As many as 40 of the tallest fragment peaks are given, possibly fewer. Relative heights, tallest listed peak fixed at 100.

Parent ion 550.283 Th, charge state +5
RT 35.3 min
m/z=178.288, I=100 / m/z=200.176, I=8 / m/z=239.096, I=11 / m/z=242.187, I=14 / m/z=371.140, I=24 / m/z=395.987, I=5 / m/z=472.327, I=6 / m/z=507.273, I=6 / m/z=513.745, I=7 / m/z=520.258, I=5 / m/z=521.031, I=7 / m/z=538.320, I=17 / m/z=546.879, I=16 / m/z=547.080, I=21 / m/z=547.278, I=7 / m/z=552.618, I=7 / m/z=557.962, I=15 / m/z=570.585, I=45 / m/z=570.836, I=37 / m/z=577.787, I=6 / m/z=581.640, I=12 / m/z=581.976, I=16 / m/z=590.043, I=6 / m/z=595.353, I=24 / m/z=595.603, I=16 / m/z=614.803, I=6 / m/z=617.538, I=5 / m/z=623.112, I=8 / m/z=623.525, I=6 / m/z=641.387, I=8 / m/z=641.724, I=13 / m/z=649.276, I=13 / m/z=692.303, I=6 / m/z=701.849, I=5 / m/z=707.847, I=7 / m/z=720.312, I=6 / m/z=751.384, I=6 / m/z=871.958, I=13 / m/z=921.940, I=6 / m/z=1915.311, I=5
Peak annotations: 649.276 [y5] | 720.312 [y6] | 557.962 [b15^3+] | 871.958 [b16^2+] | 581.640 [b16^3+] | 546.879 [prec-NH3^5+] | 547.080 [prec-NH3^5+ isotope] | 547.278 [prec-NH3^5+ 2nd isotope] | 581.976 [b16^3+ isotope]
First choice: NVKPVHQM(ox)LHSVGLDALATANDMNR
ID confidence: 60%
Competing matches: n/a
Neutral mass: 2746.379 Da

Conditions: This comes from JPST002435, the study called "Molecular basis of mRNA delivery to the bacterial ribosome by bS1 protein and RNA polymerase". The biological material was derived from Escherichia coli. Sample conditions: fraction: peptide SEC fraction 7. Digestion of the proteins employed trypsin. Precursors were fragmented using HCD; instrument: Orbitrap Fusion Lumos.